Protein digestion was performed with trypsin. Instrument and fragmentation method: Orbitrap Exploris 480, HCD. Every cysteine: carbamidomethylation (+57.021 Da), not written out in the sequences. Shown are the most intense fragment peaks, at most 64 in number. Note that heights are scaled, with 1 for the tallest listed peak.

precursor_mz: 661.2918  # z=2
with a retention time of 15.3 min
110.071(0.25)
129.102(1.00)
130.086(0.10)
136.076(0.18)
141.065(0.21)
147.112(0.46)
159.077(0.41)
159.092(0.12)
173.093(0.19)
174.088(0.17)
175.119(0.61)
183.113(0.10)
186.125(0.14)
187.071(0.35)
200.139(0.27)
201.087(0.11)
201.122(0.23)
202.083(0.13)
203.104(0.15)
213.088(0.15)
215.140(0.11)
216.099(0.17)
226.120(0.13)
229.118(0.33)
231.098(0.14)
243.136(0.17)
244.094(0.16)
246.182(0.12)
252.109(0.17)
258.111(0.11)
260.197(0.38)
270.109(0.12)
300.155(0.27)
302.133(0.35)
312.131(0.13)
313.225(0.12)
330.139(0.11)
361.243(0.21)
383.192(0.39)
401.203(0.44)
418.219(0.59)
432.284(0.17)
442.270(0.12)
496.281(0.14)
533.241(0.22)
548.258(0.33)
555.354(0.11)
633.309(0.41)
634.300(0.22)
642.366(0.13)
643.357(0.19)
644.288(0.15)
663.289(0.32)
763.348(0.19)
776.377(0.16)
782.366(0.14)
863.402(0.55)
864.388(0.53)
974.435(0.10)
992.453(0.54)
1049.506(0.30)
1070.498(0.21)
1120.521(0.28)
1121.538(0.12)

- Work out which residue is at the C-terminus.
  Arginine [R].

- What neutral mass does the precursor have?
  The calculation (m/z − 1.00728) × 2 returns 1320.569 Da.

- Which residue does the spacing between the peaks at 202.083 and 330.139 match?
  The separation is 128.056, consistent with glutamine (Q) at residue mass 128.059.

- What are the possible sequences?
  {"NSQESLDNCVR": "near certain"}

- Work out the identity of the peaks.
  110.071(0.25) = none
129.102(1.00) = none
130.086(0.10) = none
136.076(0.18) = none
141.065(0.21) = none
147.112(0.46) = none
159.077(0.41) = none
159.092(0.12) = none
173.093(0.19) = none
174.088(0.17) = a2
175.119(0.61) = y1
183.113(0.10) = none
186.125(0.14) = none
187.071(0.35) = none
200.139(0.27) = none
201.087(0.11) = none
201.122(0.23) = none
202.083(0.13) = b2
203.104(0.15) = none
213.088(0.15) = none
215.140(0.11) = none
216.099(0.17) = none
226.120(0.13) = none
229.118(0.33) = none
231.098(0.14) = none
243.136(0.17) = none
244.094(0.16) = none
246.182(0.12) = none
252.109(0.17) = none
258.111(0.11) = none
260.197(0.38) = none
270.109(0.12) = none
300.155(0.27) = none
302.133(0.35) = none
312.131(0.13) = b3-H2O
313.225(0.12) = none
330.139(0.11) = b3
361.243(0.21) = none
383.192(0.39) = none
401.203(0.44) = none
418.219(0.59) = none
432.284(0.17) = none
442.270(0.12) = none
496.281(0.14) = none
533.241(0.22) = none
548.258(0.33) = y4
555.354(0.11) = none
633.309(0.41) = none
634.300(0.22) = none
642.366(0.13) = none
643.357(0.19) = none
644.288(0.15) = none
663.289(0.32) = y5
763.348(0.19) = none
776.377(0.16) = y6
782.366(0.14) = none
863.402(0.55) = y7
864.388(0.53) = none
974.435(0.10) = y8-H2O
992.453(0.54) = y8
1049.506(0.30) = none
1070.498(0.21) = none
1120.521(0.28) = y9
1121.538(0.12) = none

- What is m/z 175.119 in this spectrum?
  Peak m/z 175.119 -> y1: the last residue (R), charge 1+.

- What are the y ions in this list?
  y1, y4, y5, y6, y7, y8 and y9.

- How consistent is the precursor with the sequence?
  The calculated value is m/z 661.2937, and the resulting error is -2.9 ppm.

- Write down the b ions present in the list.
  b2 and b3.